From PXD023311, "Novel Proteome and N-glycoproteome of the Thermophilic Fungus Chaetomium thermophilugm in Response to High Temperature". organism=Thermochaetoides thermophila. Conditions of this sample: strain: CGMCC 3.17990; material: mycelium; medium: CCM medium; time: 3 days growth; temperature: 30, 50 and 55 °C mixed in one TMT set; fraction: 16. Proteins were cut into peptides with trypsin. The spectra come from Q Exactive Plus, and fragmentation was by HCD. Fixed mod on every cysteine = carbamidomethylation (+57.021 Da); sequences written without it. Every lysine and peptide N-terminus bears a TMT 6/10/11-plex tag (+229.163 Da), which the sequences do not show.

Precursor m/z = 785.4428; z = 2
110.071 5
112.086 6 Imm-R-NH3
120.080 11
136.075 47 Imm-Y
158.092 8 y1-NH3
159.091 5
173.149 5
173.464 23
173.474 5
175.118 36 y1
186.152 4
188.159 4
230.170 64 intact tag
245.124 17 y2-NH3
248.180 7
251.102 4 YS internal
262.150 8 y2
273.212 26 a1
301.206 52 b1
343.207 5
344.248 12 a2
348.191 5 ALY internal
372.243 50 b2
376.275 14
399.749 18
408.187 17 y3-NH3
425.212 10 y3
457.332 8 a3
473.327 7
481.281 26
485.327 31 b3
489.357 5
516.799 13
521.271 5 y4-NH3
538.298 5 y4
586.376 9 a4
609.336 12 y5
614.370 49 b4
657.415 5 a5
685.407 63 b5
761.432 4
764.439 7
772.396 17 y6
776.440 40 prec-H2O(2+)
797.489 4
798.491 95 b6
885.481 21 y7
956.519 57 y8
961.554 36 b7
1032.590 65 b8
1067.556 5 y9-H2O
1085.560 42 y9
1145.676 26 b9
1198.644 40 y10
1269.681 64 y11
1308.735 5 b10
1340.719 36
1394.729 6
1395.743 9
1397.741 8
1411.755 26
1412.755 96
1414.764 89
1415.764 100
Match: AALEALYALYSR (very strong)
Modified residues: only the fixed ones
Formula: C70[13C]4H117N16[15N]O20
Theoretical neutral mass: 1568.8765 Da
Mass error: -3.5 ppm
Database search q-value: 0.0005
Protein match: Importin N-terminal domain-containing protein (CTHT_0048410, G0SB02)
Position in protein: 291-302
Measured neutral mass: 1568.871 Da
Stretches of unproven order: none